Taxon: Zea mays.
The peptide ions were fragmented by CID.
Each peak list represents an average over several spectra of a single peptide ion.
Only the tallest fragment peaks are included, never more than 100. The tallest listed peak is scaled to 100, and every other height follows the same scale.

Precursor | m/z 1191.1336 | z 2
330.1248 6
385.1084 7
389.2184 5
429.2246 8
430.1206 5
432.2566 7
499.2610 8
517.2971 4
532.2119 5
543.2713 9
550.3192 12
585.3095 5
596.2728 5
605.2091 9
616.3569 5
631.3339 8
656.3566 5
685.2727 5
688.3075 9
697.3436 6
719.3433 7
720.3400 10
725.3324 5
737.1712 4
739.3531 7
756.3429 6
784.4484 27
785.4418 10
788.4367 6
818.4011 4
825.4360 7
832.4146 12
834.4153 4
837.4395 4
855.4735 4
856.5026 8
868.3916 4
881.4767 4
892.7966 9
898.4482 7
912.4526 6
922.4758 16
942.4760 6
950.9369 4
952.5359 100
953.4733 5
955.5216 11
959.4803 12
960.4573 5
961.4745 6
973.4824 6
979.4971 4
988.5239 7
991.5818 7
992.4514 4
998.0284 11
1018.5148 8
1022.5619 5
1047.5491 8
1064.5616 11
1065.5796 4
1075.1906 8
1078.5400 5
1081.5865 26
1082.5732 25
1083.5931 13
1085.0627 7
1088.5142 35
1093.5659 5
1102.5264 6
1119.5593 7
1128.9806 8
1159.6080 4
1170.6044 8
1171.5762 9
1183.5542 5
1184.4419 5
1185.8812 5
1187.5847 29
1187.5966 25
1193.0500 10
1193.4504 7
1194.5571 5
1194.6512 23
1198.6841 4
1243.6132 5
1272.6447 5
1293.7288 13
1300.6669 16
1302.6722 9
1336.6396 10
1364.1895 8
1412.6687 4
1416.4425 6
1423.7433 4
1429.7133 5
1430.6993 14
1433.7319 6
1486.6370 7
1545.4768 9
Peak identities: internal AEE 330.1248; b4 389.2184; y5 517.2971; y6 616.3569; y8 784.4484; y8 isotope 785.4418; y9 855.4735; b9-NH3 942.4760; y10 952.5359; b9 959.4803; y18++ 961.4745; y19-NH3++ 988.5239; y11-NH3 1064.5616; y11-NH3 isotope 1065.5796; y11 1081.5865; y11 isotope 1082.5732; y11 2nd isotope 1083.5931; b10 1088.5142; b11 1187.5966; y12 1194.6512; y13 1293.7288; b12 1300.6669; b13-NH3 1412.6687; b13 1429.7133
Match: FAAVAEEIQEVLEPAPAVDAIAK
Chance of being right: 0.99
Not ruled out: nothing close
Elemental formula: C108H173N25O35